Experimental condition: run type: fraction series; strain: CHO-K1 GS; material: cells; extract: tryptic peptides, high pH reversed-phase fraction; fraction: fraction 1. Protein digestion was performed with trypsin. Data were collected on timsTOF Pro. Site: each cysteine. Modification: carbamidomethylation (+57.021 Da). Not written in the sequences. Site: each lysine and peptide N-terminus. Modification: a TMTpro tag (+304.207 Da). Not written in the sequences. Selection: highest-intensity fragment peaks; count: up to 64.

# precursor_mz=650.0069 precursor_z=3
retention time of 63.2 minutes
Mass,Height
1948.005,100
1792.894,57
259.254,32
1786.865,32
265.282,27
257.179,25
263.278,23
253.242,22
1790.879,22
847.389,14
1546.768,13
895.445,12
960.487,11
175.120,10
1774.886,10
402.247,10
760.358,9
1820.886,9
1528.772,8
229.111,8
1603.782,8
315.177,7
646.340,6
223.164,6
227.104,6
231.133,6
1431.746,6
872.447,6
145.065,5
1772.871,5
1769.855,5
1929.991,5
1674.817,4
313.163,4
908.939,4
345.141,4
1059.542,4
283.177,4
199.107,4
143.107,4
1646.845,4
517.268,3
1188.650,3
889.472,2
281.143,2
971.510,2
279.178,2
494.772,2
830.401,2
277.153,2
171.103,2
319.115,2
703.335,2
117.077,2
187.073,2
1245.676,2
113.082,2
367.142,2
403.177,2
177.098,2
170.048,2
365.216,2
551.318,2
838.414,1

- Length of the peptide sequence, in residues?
  Number of residues: 16.

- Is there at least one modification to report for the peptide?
  Negative.

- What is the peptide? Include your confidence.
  {"DRSPEVLSGGEDGAVR": "confident, 99%"}

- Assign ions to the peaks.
  y1+ at 175.120 | y4+ at 402.247 | b6++ at 494.772 | y5+ at 517.268 | b7++ at 551.318 | b3-NH3+ at 646.340 | y7+ at 703.335 | y8+ at 760.358 | y9+ at 847.389 | b5-NH3+ at 872.447 | b5+ at 889.472 | y10+ at 960.487 | b6-NH3+ at 971.510 | y11+ at 1059.542 | b8+ at 1188.650 | b9+ at 1245.676 | b11+ at 1431.746 | y15+ at 1528.772 | b12+ at 1546.768 | b13+ at 1603.782 | b14+ at 1674.817 | parent+ at 1948.005

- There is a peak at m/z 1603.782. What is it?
  The m/z 1603.782 peak is b13+, meaning the first 13 residues (DRSPEVLSGGEDG), charge 1+.

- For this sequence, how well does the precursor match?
  The calculated m/z is 650.0067, so the error is +0.3 ppm.